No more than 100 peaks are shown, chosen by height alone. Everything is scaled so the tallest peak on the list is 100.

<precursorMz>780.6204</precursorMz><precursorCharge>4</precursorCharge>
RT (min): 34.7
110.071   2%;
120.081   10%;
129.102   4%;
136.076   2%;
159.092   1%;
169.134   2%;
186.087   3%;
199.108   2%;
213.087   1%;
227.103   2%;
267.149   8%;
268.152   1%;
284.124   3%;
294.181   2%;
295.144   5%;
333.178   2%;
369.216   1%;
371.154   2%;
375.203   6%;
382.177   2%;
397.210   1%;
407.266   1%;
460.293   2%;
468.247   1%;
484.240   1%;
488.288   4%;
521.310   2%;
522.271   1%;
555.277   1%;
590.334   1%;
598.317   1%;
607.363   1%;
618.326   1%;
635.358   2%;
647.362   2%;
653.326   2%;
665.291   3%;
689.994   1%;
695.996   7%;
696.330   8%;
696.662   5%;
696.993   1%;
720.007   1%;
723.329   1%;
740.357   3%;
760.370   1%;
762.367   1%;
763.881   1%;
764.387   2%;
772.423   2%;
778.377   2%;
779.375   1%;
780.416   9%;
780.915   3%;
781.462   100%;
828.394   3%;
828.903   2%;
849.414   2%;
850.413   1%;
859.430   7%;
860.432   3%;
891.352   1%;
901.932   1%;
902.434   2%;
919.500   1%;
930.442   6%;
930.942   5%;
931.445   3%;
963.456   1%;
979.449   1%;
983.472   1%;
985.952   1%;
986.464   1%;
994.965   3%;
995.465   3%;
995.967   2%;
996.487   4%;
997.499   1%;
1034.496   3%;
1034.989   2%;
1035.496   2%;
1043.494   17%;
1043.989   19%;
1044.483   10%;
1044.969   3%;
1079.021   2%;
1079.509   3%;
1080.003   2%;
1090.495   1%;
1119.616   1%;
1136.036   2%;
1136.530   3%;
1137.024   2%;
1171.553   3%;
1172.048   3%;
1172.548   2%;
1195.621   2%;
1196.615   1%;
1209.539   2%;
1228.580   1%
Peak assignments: 1043.989: y18^2 M+1, 1043.494: y18^2, 120.081: imm(F), 1044.483: y18^2 M+2, 267.149: a2, 696.330: y18^3 M+1, 695.996: y18^3, 859.430: y7, 930.442: y16^2, 930.942: y16^2 M+1, 295.144: b2, 696.662: y18^3 M+2, 129.102: y1-H2O, 996.487: y8, 186.087: internal AN, 284.124: internal PDA, 931.445: y16^2 M+2, 994.965: y17^2, 995.465: y17^2 M+1, 860.432: y7 M+1, 1172.048: y21^2 M+1, 1034.496: b10, 665.291: b6, 1136.530: y20^2 M+1, 1171.553: y21^2, 828.394: y14^2, 647.362: y5, 382.177: b3, 110.071: imm(H), 778.377: b7, 227.103: internal PE, 1079.021: y19^2, 1136.036: y20^2, 1172.548: y21^2 M+2, 333.178: y3, 849.414: b8, 995.967: y17^2 M+2, 764.387: y13^2 M+1, 1195.621: y10, 199.108: internal PE-CO, 828.903: y14^2 M+1, 1035.496: b10 M+1, 1137.024: y20^2 M+2, 371.154: internal SPDA, 902.434: y15^2 M+1, 963.456: b9, 763.881: y13^2, 901.932: y15^2, 696.993: y18^3 M+3, 268.152: a2 M+1, 397.210: internal PDAL, 760.370: b7-H2O, 779.375: b7 M+1, 985.952: y17-H2O^2, 468.247: internal PDALA, 213.087: internal PD, 598.317: y10^2, 1196.615: y10 M+1, 159.092: imm(W), 850.413: b8 M+1, 762.367: y6
Possible peptides: {"FFSPDALANAPEGFECLDAKHPDWKGEK": "99%"}
Modified residues: none; Formula: C142H203N35O43S; Error: +1.0 ppm; Share of listed intensity explained: 54%; Protein: Pyruvate flavodoxin/ferredoxin oxidoreductase domain protein (Amuc_0799, B2UQ98); Location: 721-748; Neutral mass: 3118.452 Da; Residues the ladder does not order: P4-A6, C16-D18, A19-K20, W24-K25, G26-K28

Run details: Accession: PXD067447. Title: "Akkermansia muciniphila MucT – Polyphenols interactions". organism=Akkermansia muciniphila ATCC BAA-835. Experimental condition: strain: MucT (ATCC BAA-835); material: cells; medium: basal medium; treatment: vehicle control; time: 21 h. Cleavage enzyme: trypsin. Instrument: Orbitrap Exploris 480, HCD.